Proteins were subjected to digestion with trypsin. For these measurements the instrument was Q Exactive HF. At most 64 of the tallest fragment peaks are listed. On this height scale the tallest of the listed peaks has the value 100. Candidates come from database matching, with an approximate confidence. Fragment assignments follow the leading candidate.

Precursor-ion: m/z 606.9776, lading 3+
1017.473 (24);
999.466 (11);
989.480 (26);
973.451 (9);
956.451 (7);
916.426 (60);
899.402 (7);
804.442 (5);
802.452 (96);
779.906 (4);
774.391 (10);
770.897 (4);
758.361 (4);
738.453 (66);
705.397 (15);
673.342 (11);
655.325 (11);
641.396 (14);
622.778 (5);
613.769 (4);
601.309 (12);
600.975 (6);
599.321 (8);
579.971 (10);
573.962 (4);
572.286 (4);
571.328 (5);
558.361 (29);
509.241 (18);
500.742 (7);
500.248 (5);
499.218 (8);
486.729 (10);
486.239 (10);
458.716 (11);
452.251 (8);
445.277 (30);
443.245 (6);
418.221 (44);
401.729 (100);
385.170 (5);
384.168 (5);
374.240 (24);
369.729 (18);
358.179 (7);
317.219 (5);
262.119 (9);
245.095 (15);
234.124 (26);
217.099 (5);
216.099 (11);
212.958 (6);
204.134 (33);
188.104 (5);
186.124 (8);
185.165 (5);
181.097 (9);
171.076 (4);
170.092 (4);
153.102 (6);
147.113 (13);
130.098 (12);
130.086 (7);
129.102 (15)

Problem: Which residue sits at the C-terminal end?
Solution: That is lysine (K).

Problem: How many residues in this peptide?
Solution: The peptide is 17 residues long.

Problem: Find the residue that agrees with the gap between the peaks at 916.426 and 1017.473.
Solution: Observed difference: 101.047. Matching residue: threonine (T). Residue mass: 101.048.

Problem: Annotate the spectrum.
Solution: y1 = 147.113 | y2 = 204.134 | y3 = 317.219 | y4 = 374.240 | y5 = 445.277 | y6 = 558.361 | y7 = 705.397 | y8 = 802.452 | y8 2+ = 401.729 | y9 2+ = 452.251 | b2 = 262.119 | b3 = 418.221 | b6 = 673.342 | b8 = 916.426 | b8 2+ = 458.716 | b9 = 1017.473 | b9 2+ = 509.241 | y1-H2O = 129.102 | y1-NH3 = 130.086 | y2-H2O = 186.124 | y7-CH4SO = 641.396 | y8-CH4SO = 738.453 | y8-CH4SO 2+ = 369.729 | y9-H2O 2+ = 443.245 | y15-NH3 2+ = 770.897 | b2-NH3 = 245.095 | b6-H2O = 655.325 | b8-NH3 = 899.402 | b9-H2O = 999.466 | b11-NH3 2+ = 622.778 | a2 = 234.124 | a9 = 989.480 | precursor-H2O 3+ = 600.975 | int NT-CO = 188.104 | int NT = 216.099 | int PM[Oxidation]I = 358.179 | int PGTE = 385.170 | int PM[Oxidation]IAG = 486.239 | int PGTEN = 499.218 | int PM[Oxidation]IAGL = 599.321 | precursor-H2O 3+ isotope = 601.309

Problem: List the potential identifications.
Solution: NFRPGTENTPM[Oxidation]IAGLGK
Match confidence: confident